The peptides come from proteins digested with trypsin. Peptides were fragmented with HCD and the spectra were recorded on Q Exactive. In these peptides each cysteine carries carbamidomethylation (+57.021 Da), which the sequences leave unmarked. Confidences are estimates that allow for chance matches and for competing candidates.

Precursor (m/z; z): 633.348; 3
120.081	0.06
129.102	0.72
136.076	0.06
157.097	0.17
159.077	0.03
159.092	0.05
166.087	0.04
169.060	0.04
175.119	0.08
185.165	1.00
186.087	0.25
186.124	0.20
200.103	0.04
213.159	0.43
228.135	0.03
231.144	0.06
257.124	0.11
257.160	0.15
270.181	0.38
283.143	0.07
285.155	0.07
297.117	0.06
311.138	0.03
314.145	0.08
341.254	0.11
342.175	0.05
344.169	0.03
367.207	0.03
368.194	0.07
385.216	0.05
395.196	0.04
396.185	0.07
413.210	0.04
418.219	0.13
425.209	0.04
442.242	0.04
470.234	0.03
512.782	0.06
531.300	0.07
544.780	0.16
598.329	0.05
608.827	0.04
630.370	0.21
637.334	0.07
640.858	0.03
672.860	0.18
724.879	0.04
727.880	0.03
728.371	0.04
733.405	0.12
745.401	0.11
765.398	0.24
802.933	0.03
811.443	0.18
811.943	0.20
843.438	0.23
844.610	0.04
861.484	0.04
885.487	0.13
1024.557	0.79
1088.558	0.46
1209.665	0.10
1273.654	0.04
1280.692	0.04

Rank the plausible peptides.
* IVGVGQAGKPM[Oxidation]VDVIGWR - 99%

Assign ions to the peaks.
internal VG-CO at 129.102, internal VG at 157.097, Imm-W at 159.092, y1 at 175.119, a2 at 185.165, internal GQ at 186.087, internal GK at 186.124, internal QA at 200.103, b2 at 213.159, internal GQA at 257.124, internal AGK at 257.160, b3 at 270.181, internal VGQ at 285.155, internal GQAG at 314.145, internal GVGQ at 342.175, y2-NH3 at 344.169, internal QAGK at 385.216, y3 at 418.219, y9-CH4SO 2+ at 512.782, y4 at 531.300, y9 2+ at 544.780, y10 2+ at 608.827, y5 at 630.370, y11 2+ at 637.334, y12-CH4SO 2+ at 640.858, y12 2+ at 672.860, y13-H2O 2+ at 727.880, y6-NH3 at 728.371, y6 at 745.401, y14 2+ at 765.398, y16-CH4SO 2+ at 811.443, y16-CH4SO 2+ isotope at 811.943, y16 2+ at 843.438, y9-CH4SO at 1024.557, y9 at 1088.558, y11-CH4SO at 1209.665, y11 at 1273.654

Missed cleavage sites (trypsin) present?
There are none.